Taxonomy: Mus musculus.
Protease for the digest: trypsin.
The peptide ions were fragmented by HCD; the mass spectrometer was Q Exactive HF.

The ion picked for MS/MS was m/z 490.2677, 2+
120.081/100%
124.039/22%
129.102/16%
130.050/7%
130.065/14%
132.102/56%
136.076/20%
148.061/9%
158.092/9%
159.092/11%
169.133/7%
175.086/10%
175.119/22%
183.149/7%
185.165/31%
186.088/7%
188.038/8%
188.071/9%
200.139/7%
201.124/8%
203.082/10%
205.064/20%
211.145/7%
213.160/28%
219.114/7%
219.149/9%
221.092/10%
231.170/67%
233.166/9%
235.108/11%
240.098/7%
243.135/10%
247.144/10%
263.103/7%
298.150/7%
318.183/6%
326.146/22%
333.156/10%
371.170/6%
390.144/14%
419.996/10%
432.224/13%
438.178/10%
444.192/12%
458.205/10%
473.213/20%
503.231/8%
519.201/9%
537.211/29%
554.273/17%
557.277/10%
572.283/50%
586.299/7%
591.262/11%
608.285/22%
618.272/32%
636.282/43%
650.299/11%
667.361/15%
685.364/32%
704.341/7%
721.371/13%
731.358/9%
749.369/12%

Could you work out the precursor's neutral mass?
Result 978.521 Da; calc: (m/z − 1.00728) × 2.

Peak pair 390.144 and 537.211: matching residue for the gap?
The step is 147.067; phenylalanine (F) has residue mass 147.068 and matches it.

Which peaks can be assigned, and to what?
- 132.102: y1 +L
- 231.170: y2 +V
- 205.064: b2 +GM(ox)
- 390.144: b5 +GGA
- 537.211: b6 +F
- 636.282: b7 +V
- 749.369: b8 +L
- 213.160: y2-H2O
- 326.146: b5-CH4SO
- 473.213: b6-CH4SO
- 519.201: b6-H2O
- 572.283: b7-CH4SO
- 618.272: b7-H2O
- 685.364: b8-CH4SO
- 731.358: b8-H2O
- 608.285: a7
- 721.371: a8
- 186.088: int(GGA)
- 318.183: int(AFV)
- 333.156: int(GGAF)
- 120.081: imm. F

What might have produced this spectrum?
GM(ox)GGAFVLVL, 99%

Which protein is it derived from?
ADP/ATP translocase 1 (Slc25a4, P48962), residues 281 to 290 (shared; other genes: 1).

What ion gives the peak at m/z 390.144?
Assignment for m/z 390.144: b5, i.e. the first 5 residues (GMGGA), charge 1+.